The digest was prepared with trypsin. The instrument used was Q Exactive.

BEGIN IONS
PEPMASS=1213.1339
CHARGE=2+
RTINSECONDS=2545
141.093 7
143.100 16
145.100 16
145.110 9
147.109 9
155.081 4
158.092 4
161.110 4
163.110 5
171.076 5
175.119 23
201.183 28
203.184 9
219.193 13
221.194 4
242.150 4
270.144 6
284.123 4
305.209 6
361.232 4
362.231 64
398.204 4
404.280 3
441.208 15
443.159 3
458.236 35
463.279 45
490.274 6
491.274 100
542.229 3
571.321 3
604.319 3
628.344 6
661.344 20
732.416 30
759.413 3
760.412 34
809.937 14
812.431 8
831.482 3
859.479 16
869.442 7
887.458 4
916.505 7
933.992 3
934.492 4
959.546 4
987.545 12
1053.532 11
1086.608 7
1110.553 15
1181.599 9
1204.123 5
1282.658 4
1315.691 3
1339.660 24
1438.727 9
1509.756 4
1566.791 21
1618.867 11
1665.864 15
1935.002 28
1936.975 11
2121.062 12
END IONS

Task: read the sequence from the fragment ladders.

Precursor: m/z 1213.1339; charge: 2+; neutral mass: 2424.253 Da.

In the y series, reading runs from the C-terminus and begins at water plus a proton (19.018):
y1 175.119: +156.101 = R
y(n) 458.236: +283.117 = perhaps P + W (order unknown)
y(n) 571.321: +113.085 = L/I
y(n) 628.344: +57.023 = G
y(n) 812.431: +184.087 = perhaps P + S (order unknown)
y(n) 869.442: +57.011 = G
y(n) 1053.532: +184.090 = perhaps P + S (order unknown)
y(n) 1110.553: +57.021 = G
y(n) 1181.599: +71.046 = A
y(n) 1282.658: +101.059 = T
y(n) 1339.660: +57.002 = G
y(n) 1438.727: +99.067 = V
y(n) 1509.756: +71.029 = A
y(n) 1566.791: +57.035 = G
y(n) 1665.864: +99.073 = V
y(n) 1935.002: +269.138 = an unread stretch
From: last y ion; to: whole peptide (MH+); difference: 490.26 = perhaps A + D, or E + G, after taking off the terminal +304.21 (order unknown)

The b ladder begins at 1.007 (a proton) and is read from the N-terminus:
b1 362.231: +361.224 = G with the terminal +304.21
b2 491.274: +129.043 = E
b3 604.319: +113.045 = P(+15.99)
b4 661.344: +57.025 = G
b5 760.412: +99.068 = V
b6 859.479: +99.067 = V
b7 916.505: +57.026 = G
b8 987.545: +71.040 = A
b9 1086.608: +99.063 = V

Putting the steps together: [iTRAQ8plex]-GEP[Oxidation]GVVGAVGTAG<184.090>G<184.087>GL<283.117>R. This is not a full sequence. Each L may be isoleucine.

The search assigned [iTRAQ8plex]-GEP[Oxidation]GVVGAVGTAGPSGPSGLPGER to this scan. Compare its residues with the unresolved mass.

- PS: calculated 184.085, observed 184.090
- PS: calculated 184.085, observed 184.087
- PGE: calculated 283.117, observed 283.117
Calculated mass 2424.255 Da; observed 2424.253 Da.

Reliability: probable, 90%
Ion assignments: 155.081 internal-GP, 158.092 y1-NH3, 171.076 internal-P[Oxidation]G, 175.119 y1, 270.144 internal-P[Oxidation]GV, 284.123 internal-PGE, 362.231 b1, 441.208 y4-NH3, 458.236 y4, 463.279 a2, 491.274 b2, 571.321 y5, 604.319 b3, 628.344 y6, 661.344 b4, 732.416 a5, 760.412 b5, 812.431 y8, 831.482 a6, 859.479 b6, 869.442 y9, 916.505 b7, 959.546 a8, 987.545 b8, 1053.532 y11, 1086.608 b9, 1110.553 y12, 1181.599 y13, 1204.123 precursor-H2O++, 1282.658 y14, 1315.691 b12, 1339.660 y15, 1438.727 y16, 1509.756 y17, 1566.791 y18, 1665.864 y19, 1935.002 y22